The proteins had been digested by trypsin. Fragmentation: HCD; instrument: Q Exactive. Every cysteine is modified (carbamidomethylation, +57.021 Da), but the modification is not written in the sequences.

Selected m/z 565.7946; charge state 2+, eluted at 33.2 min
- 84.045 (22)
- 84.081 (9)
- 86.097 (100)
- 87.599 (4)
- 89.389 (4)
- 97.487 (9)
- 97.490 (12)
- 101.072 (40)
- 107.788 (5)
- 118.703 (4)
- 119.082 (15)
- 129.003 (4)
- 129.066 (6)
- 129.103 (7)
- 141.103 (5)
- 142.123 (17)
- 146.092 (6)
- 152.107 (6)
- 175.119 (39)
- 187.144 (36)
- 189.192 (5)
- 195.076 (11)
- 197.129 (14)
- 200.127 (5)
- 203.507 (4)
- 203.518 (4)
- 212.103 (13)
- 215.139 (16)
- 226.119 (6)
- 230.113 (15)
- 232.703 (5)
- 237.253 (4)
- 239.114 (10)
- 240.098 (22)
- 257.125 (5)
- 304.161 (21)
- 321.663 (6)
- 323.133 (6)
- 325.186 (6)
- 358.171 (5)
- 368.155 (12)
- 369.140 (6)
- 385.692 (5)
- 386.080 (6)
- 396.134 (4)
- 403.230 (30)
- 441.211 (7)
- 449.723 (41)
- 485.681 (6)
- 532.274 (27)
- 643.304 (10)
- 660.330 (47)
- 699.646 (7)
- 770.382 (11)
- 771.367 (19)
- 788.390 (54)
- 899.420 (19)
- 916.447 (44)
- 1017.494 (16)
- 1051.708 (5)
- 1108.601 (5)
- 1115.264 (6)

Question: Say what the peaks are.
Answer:
ion	m/z
y1 +R	175.119
y2 +E	304.161
y3 +V	403.230
y4 +E	532.274
y5 +Q	660.330
y6 +Q	788.390
y7 +Q	916.447
y8 +T	1017.494
b2 +IT	215.139
y5-NH3	643.304
y5-H2O 2+	321.663
y6-H2O	770.382
y6-NH3	771.367
y6-H2O 2+	385.692
y7-NH3	899.420
y7-H2O 2+	449.723
b2-H2O	197.129
b3-H2O	325.186
a2	187.144
internal-TQ-H2O	212.103
internal-TQ	230.113
internal-QQ	257.125
internal-TQQ	358.171
imm E-H2O	84.045
imm L/I	86.097
imm Q	101.072

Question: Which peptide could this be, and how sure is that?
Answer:
  ITQQQEVER - 99%

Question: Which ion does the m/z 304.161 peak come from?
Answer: The m/z 304.161 peak is y2, meaning the last 2 residues (ER), charge 1+.

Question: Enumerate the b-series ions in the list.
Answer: b2.